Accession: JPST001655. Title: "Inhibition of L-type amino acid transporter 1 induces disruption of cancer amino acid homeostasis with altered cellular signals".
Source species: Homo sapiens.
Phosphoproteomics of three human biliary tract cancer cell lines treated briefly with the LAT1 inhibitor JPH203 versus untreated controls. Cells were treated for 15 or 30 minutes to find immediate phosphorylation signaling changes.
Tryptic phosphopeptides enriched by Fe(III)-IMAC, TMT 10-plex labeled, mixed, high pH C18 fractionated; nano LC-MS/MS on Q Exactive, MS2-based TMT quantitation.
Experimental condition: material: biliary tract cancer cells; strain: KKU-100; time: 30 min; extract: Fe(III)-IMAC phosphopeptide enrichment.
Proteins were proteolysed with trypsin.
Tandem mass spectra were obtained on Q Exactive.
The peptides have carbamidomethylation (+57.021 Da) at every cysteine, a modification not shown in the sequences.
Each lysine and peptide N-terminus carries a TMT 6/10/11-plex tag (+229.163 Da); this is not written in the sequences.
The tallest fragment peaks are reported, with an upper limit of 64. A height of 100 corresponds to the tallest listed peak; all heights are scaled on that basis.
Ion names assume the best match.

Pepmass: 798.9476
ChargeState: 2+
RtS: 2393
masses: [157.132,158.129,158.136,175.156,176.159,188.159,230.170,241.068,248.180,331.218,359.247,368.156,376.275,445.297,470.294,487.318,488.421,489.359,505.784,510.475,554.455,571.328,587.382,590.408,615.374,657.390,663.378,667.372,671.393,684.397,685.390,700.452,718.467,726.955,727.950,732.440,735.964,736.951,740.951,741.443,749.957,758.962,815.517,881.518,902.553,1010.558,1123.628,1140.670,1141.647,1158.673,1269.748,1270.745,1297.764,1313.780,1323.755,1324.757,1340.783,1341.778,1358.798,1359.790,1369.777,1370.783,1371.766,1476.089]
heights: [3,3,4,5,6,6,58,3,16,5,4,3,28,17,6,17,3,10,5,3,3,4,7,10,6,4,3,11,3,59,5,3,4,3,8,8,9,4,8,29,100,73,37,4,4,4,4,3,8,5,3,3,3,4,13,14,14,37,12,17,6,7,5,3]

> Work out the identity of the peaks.
y1 (376.28), y2 (489.36), y3 (590.41), y4 (718.47), y5 (815.52), b1 (331.22), b2 (487.32), b3 (615.37), y1-NH3 (359.25), y4-H2O (700.45), b2-NH3 (470.29), b4-H3PO4 (684.40), b7-H3PO4 (1010.56), b7-H3PO4 2+ (505.78), a3 (587.38), prec-H3PO4 2+ (749.96), tag ion (230.17)

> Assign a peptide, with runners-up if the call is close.
TRQS(ph)PQTLK
Conf.: near certain, 99%

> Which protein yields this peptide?
Serine/threonine-protein kinase VRK3 (VRK3, Q8IV63), residues 133 to 141.

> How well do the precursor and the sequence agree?
m/z calculated: 798.9474. Resulting error: +0.3 ppm.